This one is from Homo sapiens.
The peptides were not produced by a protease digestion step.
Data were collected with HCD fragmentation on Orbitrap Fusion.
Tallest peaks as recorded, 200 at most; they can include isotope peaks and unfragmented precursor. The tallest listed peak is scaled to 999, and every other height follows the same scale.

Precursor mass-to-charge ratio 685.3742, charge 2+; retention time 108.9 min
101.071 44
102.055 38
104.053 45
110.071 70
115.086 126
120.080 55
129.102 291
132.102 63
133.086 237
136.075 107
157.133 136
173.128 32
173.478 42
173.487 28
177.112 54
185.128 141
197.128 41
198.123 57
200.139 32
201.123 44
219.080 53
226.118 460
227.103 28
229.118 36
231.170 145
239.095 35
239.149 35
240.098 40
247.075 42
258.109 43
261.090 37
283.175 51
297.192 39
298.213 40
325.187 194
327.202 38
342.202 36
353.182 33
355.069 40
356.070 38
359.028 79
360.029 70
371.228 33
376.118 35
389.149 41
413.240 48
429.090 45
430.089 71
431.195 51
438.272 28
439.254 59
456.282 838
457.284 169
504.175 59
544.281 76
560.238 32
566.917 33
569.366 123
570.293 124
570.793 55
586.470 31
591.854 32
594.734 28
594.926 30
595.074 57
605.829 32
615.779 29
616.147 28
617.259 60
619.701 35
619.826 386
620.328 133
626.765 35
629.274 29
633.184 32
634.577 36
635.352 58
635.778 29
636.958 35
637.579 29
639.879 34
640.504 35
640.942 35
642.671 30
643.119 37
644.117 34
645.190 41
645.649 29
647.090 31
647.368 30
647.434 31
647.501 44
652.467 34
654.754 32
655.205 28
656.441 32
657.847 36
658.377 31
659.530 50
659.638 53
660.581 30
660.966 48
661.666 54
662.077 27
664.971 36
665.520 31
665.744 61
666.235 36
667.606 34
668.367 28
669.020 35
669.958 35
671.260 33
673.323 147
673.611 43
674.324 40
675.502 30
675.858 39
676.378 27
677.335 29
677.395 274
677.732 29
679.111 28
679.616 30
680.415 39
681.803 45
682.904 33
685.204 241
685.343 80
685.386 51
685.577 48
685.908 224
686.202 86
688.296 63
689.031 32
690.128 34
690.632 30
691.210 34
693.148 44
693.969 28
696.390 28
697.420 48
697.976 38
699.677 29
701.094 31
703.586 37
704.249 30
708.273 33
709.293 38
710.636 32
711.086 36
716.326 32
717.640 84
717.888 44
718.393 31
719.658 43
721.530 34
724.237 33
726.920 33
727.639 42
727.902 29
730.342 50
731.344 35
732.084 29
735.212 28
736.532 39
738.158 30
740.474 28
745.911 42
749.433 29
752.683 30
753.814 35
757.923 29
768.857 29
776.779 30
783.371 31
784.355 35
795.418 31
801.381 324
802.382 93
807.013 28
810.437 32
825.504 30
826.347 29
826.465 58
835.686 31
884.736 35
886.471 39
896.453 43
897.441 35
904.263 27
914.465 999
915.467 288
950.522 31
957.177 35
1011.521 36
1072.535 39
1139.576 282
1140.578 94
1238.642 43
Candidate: ALIDMEQIPQVL 0.99
Mods: none
Elemental formula: C61H104N14O19S
Error: +1.1 ppm
Bond coverage: 10 of 11
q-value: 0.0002
Source protein: Importin-7 (IPO7, O95373)
Location: 843-854
Organism: Homo sapiens
Measured neutral mass: 1368.734 Da
Order not shown by the fragments: A1-L2
Annotation:
immonium Q 101.07
immonium E 102.06
immonium M 104.05
y1 132.10
a2 157.13
b2 185.13
internal-PQ-CO 198.12
internal-ID-CO 201.12
internal-DM-CO 219.08
internal-PQ 226.12
internal-ID 229.12
y2 231.17
internal-EQ-H2O 240.10
internal-DM 247.08
internal-EQ 258.11
internal-ME 261.09
b3 298.21
internal-PQV 325.19
y3-NH3 342.20
internal-DME 376.12
internal-MEQ 389.15
b4 413.24
y4-H2O 438.27
y4-NH3 439.25
y4 456.28
y4 M+1 457.28
internal-DMEQ 504.18
b5 544.28
y5 569.37
b6 673.32
b6 M+1 674.32
y6 697.42
b7-H2O 783.37
b7-NH3 784.36
b7 801.38
b7 M+1 802.38
y7 826.47
a8 886.47
b8-H2O 896.45
b8-NH3 897.44
b8 914.47
b8 M+1 915.47
b9 1011.52
y9 1072.54
b10 1139.58
b10 M+1 1140.58
b11 1238.64